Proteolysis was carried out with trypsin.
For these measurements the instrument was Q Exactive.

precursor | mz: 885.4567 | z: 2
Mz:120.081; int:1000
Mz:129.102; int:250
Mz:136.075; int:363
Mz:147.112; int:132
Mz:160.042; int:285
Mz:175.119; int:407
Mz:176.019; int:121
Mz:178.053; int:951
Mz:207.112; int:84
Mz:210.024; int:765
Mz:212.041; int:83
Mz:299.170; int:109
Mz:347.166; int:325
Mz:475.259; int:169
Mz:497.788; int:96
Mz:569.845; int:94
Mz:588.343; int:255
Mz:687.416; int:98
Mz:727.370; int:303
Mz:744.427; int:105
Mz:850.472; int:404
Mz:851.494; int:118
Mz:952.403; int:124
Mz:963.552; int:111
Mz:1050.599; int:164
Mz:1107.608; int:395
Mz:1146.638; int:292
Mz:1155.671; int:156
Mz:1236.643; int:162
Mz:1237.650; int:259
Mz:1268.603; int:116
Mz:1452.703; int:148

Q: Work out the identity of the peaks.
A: 175.119 y1 +R; 347.166 y3 +GD; 475.259 y4 +K; 588.343 y5 +L; 687.416 y6 +V; 850.472 y7 +Y; 963.552 y8 +L; 1050.599 y9 +S; 1107.608 y10 +G; 1236.643 y11 +E; 1452.703 y13 +SE; 120.081 imm F; 136.075 imm Y

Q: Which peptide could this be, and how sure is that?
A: LGFSEEGSLYVLKGDR
Estimated probability: 99%

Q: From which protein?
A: Calsequestrin-2 (Casq2, O09161, Mus musculus), residues 106 to 121.

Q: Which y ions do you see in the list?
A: y1, y3, y4, y5, y6, y7, y8, y9, y10, y11 and y13.

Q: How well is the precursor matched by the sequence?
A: Error -0.4 ppm vs. calculated m/z 885.4571.